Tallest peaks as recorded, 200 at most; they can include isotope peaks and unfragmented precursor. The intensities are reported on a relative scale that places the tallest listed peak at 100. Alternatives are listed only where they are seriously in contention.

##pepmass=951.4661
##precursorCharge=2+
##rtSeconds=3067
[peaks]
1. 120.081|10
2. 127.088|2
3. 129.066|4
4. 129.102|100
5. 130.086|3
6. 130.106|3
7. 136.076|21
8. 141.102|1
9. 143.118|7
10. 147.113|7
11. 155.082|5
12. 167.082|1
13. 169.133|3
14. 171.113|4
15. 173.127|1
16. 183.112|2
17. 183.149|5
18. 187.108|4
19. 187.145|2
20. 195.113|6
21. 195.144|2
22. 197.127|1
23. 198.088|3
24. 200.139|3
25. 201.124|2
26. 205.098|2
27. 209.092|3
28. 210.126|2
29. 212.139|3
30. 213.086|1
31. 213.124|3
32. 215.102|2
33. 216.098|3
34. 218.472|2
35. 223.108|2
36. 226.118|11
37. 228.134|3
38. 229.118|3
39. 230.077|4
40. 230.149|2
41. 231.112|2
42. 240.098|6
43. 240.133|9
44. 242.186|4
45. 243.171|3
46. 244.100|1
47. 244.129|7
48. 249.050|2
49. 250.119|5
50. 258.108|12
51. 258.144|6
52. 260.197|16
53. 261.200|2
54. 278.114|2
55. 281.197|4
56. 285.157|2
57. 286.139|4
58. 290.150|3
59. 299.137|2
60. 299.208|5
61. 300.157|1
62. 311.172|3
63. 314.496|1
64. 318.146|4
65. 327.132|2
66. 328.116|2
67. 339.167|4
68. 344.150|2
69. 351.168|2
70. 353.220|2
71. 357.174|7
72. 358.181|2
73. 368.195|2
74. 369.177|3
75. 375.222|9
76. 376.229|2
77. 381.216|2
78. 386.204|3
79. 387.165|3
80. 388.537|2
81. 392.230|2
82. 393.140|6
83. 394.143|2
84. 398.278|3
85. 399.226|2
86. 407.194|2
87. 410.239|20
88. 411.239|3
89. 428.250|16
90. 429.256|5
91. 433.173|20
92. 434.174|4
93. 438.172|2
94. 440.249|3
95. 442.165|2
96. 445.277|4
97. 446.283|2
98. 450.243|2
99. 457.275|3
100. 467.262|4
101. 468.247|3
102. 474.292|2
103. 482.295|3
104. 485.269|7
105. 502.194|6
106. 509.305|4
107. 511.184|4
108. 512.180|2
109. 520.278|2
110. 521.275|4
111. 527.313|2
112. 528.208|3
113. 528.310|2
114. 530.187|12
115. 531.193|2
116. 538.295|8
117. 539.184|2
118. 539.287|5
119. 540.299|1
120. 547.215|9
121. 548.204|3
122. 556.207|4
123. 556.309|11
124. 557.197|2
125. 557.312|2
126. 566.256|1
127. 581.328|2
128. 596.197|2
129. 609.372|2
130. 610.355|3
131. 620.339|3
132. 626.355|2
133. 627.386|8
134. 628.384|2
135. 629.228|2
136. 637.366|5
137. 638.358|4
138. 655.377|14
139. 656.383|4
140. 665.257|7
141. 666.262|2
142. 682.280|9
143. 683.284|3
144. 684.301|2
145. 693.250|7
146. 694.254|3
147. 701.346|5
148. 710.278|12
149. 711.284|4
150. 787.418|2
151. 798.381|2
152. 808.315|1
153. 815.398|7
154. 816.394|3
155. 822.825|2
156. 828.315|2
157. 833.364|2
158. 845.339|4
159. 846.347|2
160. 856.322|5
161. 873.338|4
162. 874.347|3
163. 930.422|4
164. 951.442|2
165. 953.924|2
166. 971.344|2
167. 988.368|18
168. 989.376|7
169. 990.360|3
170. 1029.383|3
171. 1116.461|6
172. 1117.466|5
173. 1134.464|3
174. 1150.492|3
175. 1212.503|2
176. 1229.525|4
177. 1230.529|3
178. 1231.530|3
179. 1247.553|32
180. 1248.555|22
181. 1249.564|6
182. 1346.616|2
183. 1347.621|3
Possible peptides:
- GLKEQVPGYDNYYDKL [0.99]
Modifications: none
Calculated monoisotopic mass: 1900.9207 Da
Precursor error: -1.6 ppm
Explained intensity: 41%
Cleavages seen: 12 of 15
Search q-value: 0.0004
Neutral mass: 1900.918 Da
Identified fragments: y2 (260.20), y3 (375.22), y4 (538.30), y5 (701.35), y6 (815.40), y7 (930.42), y9 (1150.49), y10 (1247.55), y11 (1346.62), b2 (171.11), b3 (299.21), b4 (428.25), b5 (556.31), b6 (655.38), y2-H2O (242.19), y2-NH3 (243.17), y4-H2O (520.28), b3-H2O (281.20), b4-H2O (410.24), b5-NH3 (539.29), b6-H2O (637.37), b6-NH3 (638.36), b12-NH3 (1347.62), a2 (143.12), a5 (528.31), a6 (627.39), int(PGY) (318.15), int(EQV-H2O) (339.17), int(EQV) (357.17), int(KEQ-H2O) (368.20), int(KEQ) (386.20), int(YDN) (393.14), int(YDK) (407.19), int(PGYD) (433.17), int(KEQV) (485.27), int(PGYDN) (547.22), int(YDNY) (556.21), int(PGYDNY) (710.28), immonium Y (136.08), y2 13C (261.20), int(EQV) 13C (358.18), y3 13C (376.23), int(YDN) 13C (394.14), b4-H2O 13C (411.24), b4 13C (429.26), int(PGYD) 13C (434.17), b5 13C (557.31), a6 13C (628.38), b6 13C (656.38), int(PGYDNY) 13C (711.28), y6 13C (816.39), y10 13C (1248.56), y10 13C2 (1249.56)

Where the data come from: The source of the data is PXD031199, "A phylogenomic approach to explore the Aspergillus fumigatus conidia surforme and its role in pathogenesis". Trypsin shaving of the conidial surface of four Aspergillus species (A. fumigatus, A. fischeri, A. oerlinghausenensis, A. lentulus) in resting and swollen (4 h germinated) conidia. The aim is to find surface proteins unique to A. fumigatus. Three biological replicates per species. Protease used: trypsin. The measurements were made on Q Exactive HF.